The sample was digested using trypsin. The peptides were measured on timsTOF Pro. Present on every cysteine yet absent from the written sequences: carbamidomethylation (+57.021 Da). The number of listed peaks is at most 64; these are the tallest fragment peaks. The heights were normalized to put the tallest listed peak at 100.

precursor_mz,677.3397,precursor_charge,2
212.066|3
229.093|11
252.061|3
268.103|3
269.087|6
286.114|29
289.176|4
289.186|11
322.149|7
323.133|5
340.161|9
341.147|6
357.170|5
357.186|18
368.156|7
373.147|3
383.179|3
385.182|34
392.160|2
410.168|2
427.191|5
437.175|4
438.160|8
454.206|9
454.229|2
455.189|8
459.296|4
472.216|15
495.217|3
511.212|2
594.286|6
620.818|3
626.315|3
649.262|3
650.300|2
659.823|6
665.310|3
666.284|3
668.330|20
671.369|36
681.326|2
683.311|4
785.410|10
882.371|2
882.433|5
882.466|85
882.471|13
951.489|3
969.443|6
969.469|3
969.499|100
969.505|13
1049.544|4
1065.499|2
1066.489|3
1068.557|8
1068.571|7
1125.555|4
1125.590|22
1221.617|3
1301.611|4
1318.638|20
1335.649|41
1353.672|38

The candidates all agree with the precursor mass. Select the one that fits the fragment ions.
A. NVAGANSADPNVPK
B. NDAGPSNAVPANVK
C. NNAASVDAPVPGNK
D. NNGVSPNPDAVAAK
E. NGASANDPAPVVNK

Candidate D.

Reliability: 99%
Identified fragments: 212.066 -> b2-NH3, 229.093 -> b2, 268.103 -> b3-H2O, 269.087 -> b3-NH3, 286.114 -> b3, 289.186 -> y3, 357.186 -> a4, 368.156 -> b4-NH3, 385.182 -> b4, 454.206 -> b5-H2O, 454.229 -> internal-PDAVA, 455.189 -> b5-NH3, 459.296 -> y5, 472.216 -> b5, 495.217 -> internal-PNPDA, 594.286 -> internal-PNPDAV, 665.310 -> b7-H2O, 666.284 -> b7-NH3, 668.330 -> p-H2O++, 671.369 -> y7, 683.311 -> b7, 785.410 -> y8, 882.466 -> y9, 951.489 -> y10-H2O, 969.499 -> y10, 1065.499 -> b11, 1068.571 -> y11, 1125.590 -> y12, 1221.617 -> y13-H2O, 1353.672 -> p